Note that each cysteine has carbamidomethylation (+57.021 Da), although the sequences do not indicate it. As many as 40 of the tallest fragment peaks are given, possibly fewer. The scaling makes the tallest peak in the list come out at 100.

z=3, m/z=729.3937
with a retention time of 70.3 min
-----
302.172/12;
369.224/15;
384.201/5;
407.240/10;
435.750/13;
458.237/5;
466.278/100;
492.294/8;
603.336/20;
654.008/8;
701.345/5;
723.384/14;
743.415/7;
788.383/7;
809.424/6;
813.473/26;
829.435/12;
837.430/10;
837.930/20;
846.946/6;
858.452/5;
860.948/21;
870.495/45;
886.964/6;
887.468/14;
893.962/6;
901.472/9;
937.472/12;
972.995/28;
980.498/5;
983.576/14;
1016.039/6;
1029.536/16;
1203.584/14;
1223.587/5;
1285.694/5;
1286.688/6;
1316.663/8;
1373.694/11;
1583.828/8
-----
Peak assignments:
mz,ion
369.224,y3
466.278,y4
603.336,y5
302.172,y5^2
813.473,y7
407.240,y7^2
870.495,y8
435.750,y8^2
983.576,y9
492.294,y9^2
1285.694,y12
743.415,y14^2
829.435,y16^2
893.962,y17^2
937.472,y18^2
972.995,y19^2
1029.536,y20^2
701.345,b7
788.383,b8
901.472,b9
1203.584,b12
1316.663,b13
1373.694,b14
1583.828,b16
860.948,b17^2
723.384,parent-18^3
1286.688,y12 13C
Suggested sequence: KLASQ(+0.98)GDSISSQLGPIHPPPR 0.99
Calculated mass: 2185.1491 Da
Intensity explained: 82%
Bond coverage: 14 of 20
Protein match: Far upstream element-binding protein 2 (KHSRP, Q92945)
Precursor neutral mass: 2185.159 Da
Stretches of unproven order: G6-D7, S10-Q12, P15-I16, P19-R21

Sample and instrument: The sample was obtained from Homo sapiens. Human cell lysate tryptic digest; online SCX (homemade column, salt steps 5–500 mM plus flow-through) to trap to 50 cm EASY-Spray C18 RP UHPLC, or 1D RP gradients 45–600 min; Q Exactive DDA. Experimental condition: run type: fraction series; material: cell lysate tryptic digest; method: 2D SCX-RP UHPLC-MS/MS, long gradients; fraction: SCX 500 mM salt step. The proteins had been digested by trypsin. Fragmentation method: HCD.